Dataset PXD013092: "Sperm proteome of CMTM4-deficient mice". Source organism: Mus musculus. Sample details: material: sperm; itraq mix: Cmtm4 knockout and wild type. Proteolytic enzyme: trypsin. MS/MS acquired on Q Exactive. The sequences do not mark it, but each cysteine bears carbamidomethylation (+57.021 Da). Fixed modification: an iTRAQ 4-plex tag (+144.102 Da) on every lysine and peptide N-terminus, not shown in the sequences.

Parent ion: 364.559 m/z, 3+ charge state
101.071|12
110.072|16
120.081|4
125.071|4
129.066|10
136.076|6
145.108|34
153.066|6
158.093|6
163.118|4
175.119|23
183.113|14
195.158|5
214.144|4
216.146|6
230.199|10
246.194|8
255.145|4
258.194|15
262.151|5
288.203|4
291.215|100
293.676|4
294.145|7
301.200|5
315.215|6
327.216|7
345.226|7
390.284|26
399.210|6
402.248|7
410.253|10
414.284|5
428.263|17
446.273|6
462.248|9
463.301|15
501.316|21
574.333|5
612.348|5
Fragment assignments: 101.071 (imm. Q), 145.108 (cleaved tag), 230.199 (a(1)), 258.194 (b(1)), 291.215 (y(1)), 327.216 (b(2)-H2O), 345.226 (b(2)), 390.284 (y(2)), 428.263 (b(3)-H2O), 446.273 (b(3)), 501.316 (y(3)-NH3), 574.333 (b(4))
Suggested sequence: ISTQQVK, 0.99
Mods: only the fixed ones | Chemical formula: C42[13C]6H86N12[15N]2O14 | Calculated mass: 1090.6590 Da | Explained intensity: 56% | Backbone bonds with an ion: 6 of 6 | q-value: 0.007 | Organism: Mus musculus | Residues the ladder does not order: none